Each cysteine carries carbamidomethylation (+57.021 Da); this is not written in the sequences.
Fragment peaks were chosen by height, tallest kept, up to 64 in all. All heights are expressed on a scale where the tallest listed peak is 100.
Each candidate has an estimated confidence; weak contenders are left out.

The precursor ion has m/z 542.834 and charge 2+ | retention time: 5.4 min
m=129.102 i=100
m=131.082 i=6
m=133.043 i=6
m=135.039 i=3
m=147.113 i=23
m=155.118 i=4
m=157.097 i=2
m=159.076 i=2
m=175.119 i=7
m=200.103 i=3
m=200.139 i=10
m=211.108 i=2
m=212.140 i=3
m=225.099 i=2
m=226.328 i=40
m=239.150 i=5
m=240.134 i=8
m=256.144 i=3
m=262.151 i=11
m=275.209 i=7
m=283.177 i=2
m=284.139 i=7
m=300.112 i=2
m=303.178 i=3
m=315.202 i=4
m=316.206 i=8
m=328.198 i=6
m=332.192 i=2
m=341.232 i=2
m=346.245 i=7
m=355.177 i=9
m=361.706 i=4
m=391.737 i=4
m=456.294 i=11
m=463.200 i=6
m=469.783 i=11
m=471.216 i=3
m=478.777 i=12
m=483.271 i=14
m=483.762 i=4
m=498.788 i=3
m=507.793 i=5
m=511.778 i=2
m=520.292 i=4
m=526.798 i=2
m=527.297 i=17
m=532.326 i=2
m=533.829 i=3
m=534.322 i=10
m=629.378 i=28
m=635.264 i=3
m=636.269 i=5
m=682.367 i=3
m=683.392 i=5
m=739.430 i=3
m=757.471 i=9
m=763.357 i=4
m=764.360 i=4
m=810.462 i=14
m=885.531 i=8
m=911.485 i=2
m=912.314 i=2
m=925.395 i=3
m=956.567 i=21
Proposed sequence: KAQKPWAKK
Probability correct: 0.99
Modified residues: none
Monoisotopic mass: 1083.6553 Da
Matched intensity: 56%
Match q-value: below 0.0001
Neutral mass: 1083.653 Da
Residues whose order the peaks leave open: none
Fragment annotation: y1-H2O 129.102 | y1 147.113 | b2 200.139 | y2 275.209 | b3 328.198 | y3 346.245 | internal PWA 355.177 | b6-NH3^2 361.706 | b4 456.294 | b8^2 469.783 | internal KPWA 483.271 | y4 532.326 | precursor-H2O^2 533.829 | precursor-NH3^2 534.322 | y5 629.378 | b6 739.430 | y6 757.471 | b7 810.462 | y7 885.531 | y8 956.567

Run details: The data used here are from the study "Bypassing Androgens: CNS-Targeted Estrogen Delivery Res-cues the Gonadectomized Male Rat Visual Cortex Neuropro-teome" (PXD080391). Species: Rattus norvegicus. Experimental condition: strain: Brown Norway; material: visual cortex. Cleaved with trypsin. Which instrument? Orbitrap Exploris 480.